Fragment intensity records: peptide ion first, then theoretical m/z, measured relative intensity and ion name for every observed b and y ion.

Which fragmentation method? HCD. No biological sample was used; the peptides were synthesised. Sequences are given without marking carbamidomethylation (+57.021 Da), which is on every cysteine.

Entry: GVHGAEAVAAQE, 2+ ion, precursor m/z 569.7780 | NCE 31
m_z 148.06 rel 22 ion y1
m_z 276.12 rel 38 ion y2
m_z 294.16 rel 8 ion b3
m_z 351.18 rel 9 ion b4
m_z 361.19 rel 16 ion b8^2
m_z 396.70 rel 27 ion b9^2
m_z 422.21 rel 17 ion b5
m_z 551.26 rel 20 ion b6
m_z 622.29 rel 60 ion b7
m_z 721.36 rel 80 ion b8
m_z 792.40 rel 100 ion b9
m_z 863.44 rel 59 ion b10
m_z 991.50 rel 12 ion b11

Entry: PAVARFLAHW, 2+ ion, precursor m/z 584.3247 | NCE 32
m_z 169.10 rel 23 ion b2
m_z 205.10 rel 13 ion y1
m_z 268.17 rel 7 ion b3
m_z 342.16 rel 32 ion y2
m_z 413.19 rel 6 ion y3
m_z 413.75 rel 6 ion b8^2
m_z 482.28 rel 31 ion b9^2
m_z 495.30 rel 6 ion b5
m_z 500.28 rel 6 ion y8^2
m_z 755.46 rel 20 ion b7
m_z 826.49 rel 100 ion b8
m_z 900.48 rel 6 ion y7
m_z 963.55 rel 23 ion b9
m_z 999.55 rel 12 ion y8
m_z 1070.59 rel 11 ion y9

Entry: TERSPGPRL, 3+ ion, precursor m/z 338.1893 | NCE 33
m_z 132.10 rel 5 ion y1
m_z 193.13 rel 6 ion y3^2
m_z 194.10 rel 4 ion b3^2
m_z 231.10 rel 6 ion b2
m_z 237.62 rel 6 ion b4^2
m_z 270.17 rel 18 ion y5^2
m_z 286.15 rel 19 ion b5^2
m_z 288.20 rel 12 ion y2
m_z 385.26 rel 92 ion y3
m_z 387.20 rel 30 ion b3
m_z 391.74 rel 48 ion y7^2
m_z 442.28 rel 100 ion y4
m_z 456.26 rel 84 ion y8^2
m_z 474.23 rel 34 ion b4
m_z 539.33 rel 54 ion y5
m_z 626.36 rel 23 ion y6
m_z 628.30 rel 3 ion b6

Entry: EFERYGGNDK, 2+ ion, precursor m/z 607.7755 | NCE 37
m_z 147.11 rel 100 ion y1
m_z 262.14 rel 83 ion y2
m_z 277.12 rel 19 ion b2
m_z 376.18 rel 12 ion y3
m_z 405.20 rel 12 ion y7^2
m_z 406.16 rel 3 ion b3
m_z 433.20 rel 19 ion y4
m_z 469.72 rel 6 ion y8^2
m_z 490.23 rel 30 ion y5
m_z 543.25 rel 34 ion y9^2
m_z 562.26 rel 43 ion b4
m_z 653.29 rel 28 ion y6
m_z 725.33 rel 8 ion b5
m_z 782.35 rel 14 ion b6
m_z 809.39 rel 16 ion y7
m_z 839.37 rel 35 ion b7
m_z 938.43 rel 32 ion y8
m_z 953.41 rel 53 ion b8
m_z 1068.44 rel 94 ion b9
m_z 1085.50 rel 17 ion y9

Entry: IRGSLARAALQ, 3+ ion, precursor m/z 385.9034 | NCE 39
m_z 147.08 rel 22 ion y1
m_z 270.19 rel 5 ion b2
m_z 377.74 rel 100 ion b7^2
m_z 413.26 rel 31 ion b8^2
m_z 414.25 rel 6 ion b4
m_z 415.25 rel 1 ion y8^2
m_z 448.77 rel 31 ion b9^2
m_z 505.32 rel 2 ion b10^2
m_z 527.33 rel 10 ion b5
m_z 598.37 rel 12 ion b6
m_z 825.51 rel 2 ion b8
m_z 896.54 rel 4 ion b9

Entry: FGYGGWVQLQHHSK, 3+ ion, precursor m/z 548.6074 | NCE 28
m_z 147.11 rel 12 ion y1
m_z 205.10 rel 28 ion b2
m_z 234.14 rel 15 ion y2
m_z 368.16 rel 3 ion b3
m_z 371.20 rel 15 ion y3
m_z 488.77 rel 10 ion y8^2
m_z 508.26 rel 17 ion y4
m_z 581.81 rel 8 ion y9^2
m_z 610.32 rel 22 ion y10^2
m_z 636.32 rel 13 ion y5
m_z 638.83 rel 82 ion y11^2
m_z 720.36 rel 71 ion y12^2
m_z 748.87 rel 100 ion y13^2
m_z 877.46 rel 20 ion y7
m_z 976.53 rel 14 ion y8

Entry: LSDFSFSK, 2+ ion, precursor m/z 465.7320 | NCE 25
m_z 147.11 rel 3 ion y1
m_z 201.12 rel 41 ion b2
m_z 234.14 rel 9 ion y2
m_z 316.15 rel 6 ion b3
m_z 381.21 rel 6 ion y3
m_z 409.19 rel 1 ion y7^2
m_z 468.25 rel 14 ion y4
m_z 615.31 rel 22 ion y5
m_z 730.34 rel 77 ion y6
m_z 817.37 rel 100 ion y7

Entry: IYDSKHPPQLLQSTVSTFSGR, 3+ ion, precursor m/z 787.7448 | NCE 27
m_z 175.12 rel 15 ion y1
m_z 277.15 rel 23 ion b2
m_z 466.24 rel 8 ion y4
m_z 533.77 rel 15 ion b9^2
m_z 567.29 rel 23 ion y5
m_z 590.31 rel 15 ion b10^2
m_z 646.85 rel 23 ion b11^2
m_z 654.32 rel 77 ion y6
m_z 710.88 rel 31 ion b12^2
m_z 744.37 rel 15 ion b6
m_z 753.39 rel 46 ion y7
m_z 754.40 rel 31 ion b13^2
m_z 804.92 rel 15 ion b14^2
m_z 809.43 rel 100 ion y15^2
m_z 854.44 rel 54 ion y8
m_z 877.96 rel 23 ion y16^2
m_z 941.47 rel 100 ion y9
m_z 1043.04 rel 38 ion y19^2
m_z 1069.53 rel 62 ion y10
m_z 1124.57 rel 31 ion y20^2
m_z 1179.62 rel 15 ion b10
m_z 1182.61 rel 23 ion y11

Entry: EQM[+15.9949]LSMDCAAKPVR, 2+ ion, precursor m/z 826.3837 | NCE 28
m_z 175.12 rel 14 ion y1
m_z 258.11 rel 23 ion b2
m_z 371.24 rel 100 ion y3
m_z 405.14 rel 23 ion b3
m_z 499.34 rel 19 ion y4
m_z 518.23 rel 6 ion b4
m_z 567.77 rel 6 ion y10^2
m_z 570.37 rel 15 ion y5
m_z 624.32 rel 8 ion y11^2
m_z 641.41 rel 12 ion y6
m_z 697.83 rel 41 ion y12^2
m_z 761.86 rel 10 ion y13^2
m_z 801.44 rel 40 ion y7
m_z 916.47 rel 34 ion y8
m_z 1047.51 rel 36 ion y9
m_z 1134.54 rel 84 ion y10
m_z 1153.43 rel 6 ion b10
m_z 1247.62 rel 32 ion y11
m_z 1394.66 rel 10 ion y12

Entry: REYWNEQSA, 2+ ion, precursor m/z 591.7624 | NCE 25
m_z 177.09 rel 67 ion y2
m_z 286.15 rel 7 ion b2
m_z 305.15 rel 13 ion y3
m_z 318.15 rel 5 ion b4^2
m_z 375.17 rel 10 ion b5^2
m_z 434.19 rel 4 ion y4
m_z 439.69 rel 45 ion b6^2
m_z 449.21 rel 27 ion b3
m_z 503.72 rel 10 ion b7^2
m_z 547.24 rel 61 ion b8^2
m_z 548.23 rel 5 ion y5
m_z 635.29 rel 45 ion b4
m_z 749.34 rel 62 ion b5
m_z 878.38 rel 72 ion b6
m_z 1006.44 rel 100 ion b7

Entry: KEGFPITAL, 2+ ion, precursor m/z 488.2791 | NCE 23
m_z 132.10 rel 64 ion y1
m_z 203.14 rel 80 ion y2
m_z 258.14 rel 4 ion b2
m_z 280.15 rel 10 ion b5^2
m_z 304.19 rel 29 ion y3
m_z 336.69 rel 3 ion b6^2
m_z 387.21 rel 26 ion b7^2
m_z 417.27 rel 2 ion y4
m_z 422.73 rel 16 ion b8^2
m_z 462.23 rel 34 ion b4
m_z 514.32 rel 27 ion y5
m_z 559.29 rel 9 ion b5
m_z 672.37 rel 74 ion b6
m_z 773.42 rel 100 ion b7
m_z 844.46 rel 95 ion b8

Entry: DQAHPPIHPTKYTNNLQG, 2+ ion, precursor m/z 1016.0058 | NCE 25
m_z 452.19 rel 82 ion b4
m_z 759.38 rel 9 ion b7
m_z 790.41 rel 55 ion y14^2
m_z 857.92 rel 27 ion b15^2
m_z 858.94 rel 18 ion y15^2
m_z 896.44 rel 45 ion b8
m_z 914.46 rel 100 ion b16^2
m_z 958.49 rel 36 ion y17^2
m_z 978.49 rel 100 ion b17^2
m_z 1135.57 rel 27 ion y10
m_z 1579.82 rel 9 ion y14

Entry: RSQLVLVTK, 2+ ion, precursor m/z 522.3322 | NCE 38
m_z 147.11 rel 36 ion y1
m_z 243.15 rel 4 ion b4^2
m_z 248.16 rel 47 ion y2
m_z 292.68 rel 9 ion b5^2
m_z 347.23 rel 7 ion y3
m_z 349.22 rel 2 ion b6^2
m_z 372.20 rel 7 ion b3
m_z 449.28 rel 1 ion b8^2
m_z 460.31 rel 3 ion y4
m_z 485.28 rel 38 ion b4
m_z 584.35 rel 71 ion b5
m_z 697.44 rel 100 ion b6
m_z 796.50 rel 34 ion b7
m_z 897.55 rel 7 ion b8